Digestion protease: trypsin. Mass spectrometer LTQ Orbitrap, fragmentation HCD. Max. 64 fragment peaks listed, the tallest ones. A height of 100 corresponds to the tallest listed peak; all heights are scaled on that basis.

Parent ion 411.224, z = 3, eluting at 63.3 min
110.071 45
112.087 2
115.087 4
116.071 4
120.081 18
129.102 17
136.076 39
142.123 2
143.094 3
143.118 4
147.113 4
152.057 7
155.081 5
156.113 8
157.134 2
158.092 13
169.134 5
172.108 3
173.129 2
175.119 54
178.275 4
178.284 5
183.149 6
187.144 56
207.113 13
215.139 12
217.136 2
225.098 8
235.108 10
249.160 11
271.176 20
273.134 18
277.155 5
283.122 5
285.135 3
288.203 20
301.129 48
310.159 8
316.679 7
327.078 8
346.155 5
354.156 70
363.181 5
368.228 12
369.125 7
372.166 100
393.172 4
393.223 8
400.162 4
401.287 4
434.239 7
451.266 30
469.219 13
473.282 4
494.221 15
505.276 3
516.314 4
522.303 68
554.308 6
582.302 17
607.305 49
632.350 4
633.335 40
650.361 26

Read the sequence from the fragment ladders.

The precursor, m/z 411.224 with charge state 3+, has neutral mass 1230.650 Da.

y series, C-terminal residue first, counted from water plus a proton (19.018):
y1 175.119: +156.101 = R
y2 288.203: +113.084 = L/I
y3 451.266: +163.063 = Y
y4 522.303: +71.037 = A
y5 650.361: +128.058 = Q
Between the last y ion and the whole peptide (MH+): 581.30 = an unassigned stretch

From the N-terminus, the b series, with one proton (1.007) as its origin:
b2 301.129: +300.122 = a gap consistent with H + Y, or N + W
b3 372.166: +71.037 = A
b4 469.219: +97.053 = P
b5 582.302: +113.083 = L/I

Result: [300.122]APLQAYLR, incomplete where a mass is shown. Mass does not tell L from I, so L stands for either.

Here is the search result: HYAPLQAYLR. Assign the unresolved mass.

Gap 300.122 -> HY (300.122)
Calculated mass 1230.651 Da; observed 1230.650 Da.

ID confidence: 0.99
Assigned peaks:
- 110.071: immonium H
- 112.087: immonium R-NH3
- 136.076: immonium Y
- 158.092: y1-NH3
- 175.119: y1
- 207.113: int YA-CO
- 235.108: int YA
- 249.160: int YL-CO
- 271.176: y2-NH3
- 273.134: a2
- 277.155: int YL
- 283.122: b2-H2O
- 288.203: y2
- 301.129: b2
- 354.156: b3-H2O
- 372.166: b3
- 434.239: y3-NH3
- 451.266: y3
- 469.219: b4
- 505.276: y4-NH3
- 522.303: y4
- 554.308: a5
- 582.302: b5
- 633.335: y5-NH3
- 650.361: y5